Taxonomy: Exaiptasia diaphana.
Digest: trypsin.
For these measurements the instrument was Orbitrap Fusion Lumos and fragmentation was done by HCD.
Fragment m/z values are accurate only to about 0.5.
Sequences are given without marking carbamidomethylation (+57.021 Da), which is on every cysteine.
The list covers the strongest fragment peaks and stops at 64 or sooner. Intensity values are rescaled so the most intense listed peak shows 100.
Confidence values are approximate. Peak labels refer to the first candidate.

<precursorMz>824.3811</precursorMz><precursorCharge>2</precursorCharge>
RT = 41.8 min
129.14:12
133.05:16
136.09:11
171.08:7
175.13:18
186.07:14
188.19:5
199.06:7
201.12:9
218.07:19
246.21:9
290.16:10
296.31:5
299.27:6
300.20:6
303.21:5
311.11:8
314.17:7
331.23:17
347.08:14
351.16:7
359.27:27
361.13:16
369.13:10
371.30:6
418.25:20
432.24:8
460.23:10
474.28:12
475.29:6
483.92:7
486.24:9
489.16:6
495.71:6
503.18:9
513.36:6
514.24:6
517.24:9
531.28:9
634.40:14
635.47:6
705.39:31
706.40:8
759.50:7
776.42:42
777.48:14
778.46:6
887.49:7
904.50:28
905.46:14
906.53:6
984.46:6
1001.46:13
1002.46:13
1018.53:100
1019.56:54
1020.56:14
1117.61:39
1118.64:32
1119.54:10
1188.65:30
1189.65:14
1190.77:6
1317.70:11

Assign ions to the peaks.
171.08 -> b2, 175.13 -> y1, 246.21 -> y2, 303.21 -> a3, 314.17 -> b3-NH3, 331.23 -> b3, 359.27 -> y3, 432.24 -> a4, 460.23 -> b4, 474.28 -> y4, 513.36 -> b5-H2O, 514.24 -> b5-NH3, 531.28 -> b5, 634.40 -> y5, 635.47 -> y5 iso1, 705.39 -> y6, 706.40 -> y6 iso1, 776.42 -> y7, 777.48 -> y7 iso1, 887.49 -> y8-NH3, 904.50 -> y8, 905.46 -> y8 iso1, 1001.46 -> y9-NH3, 1018.53 -> y9, 1019.56 -> y9 iso1, 1117.61 -> y10, 1118.64 -> y10 iso1, 1188.65 -> y11, 1189.65 -> y11 iso1, 1317.70 -> y12

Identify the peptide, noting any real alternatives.
IGCEAVNQAACDLAR
How sure: very high

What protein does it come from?
Hcy-binding domain-containing protein (A0A913WPH0), residues 88 to 102.

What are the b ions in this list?
b2, b3, b4 and b5.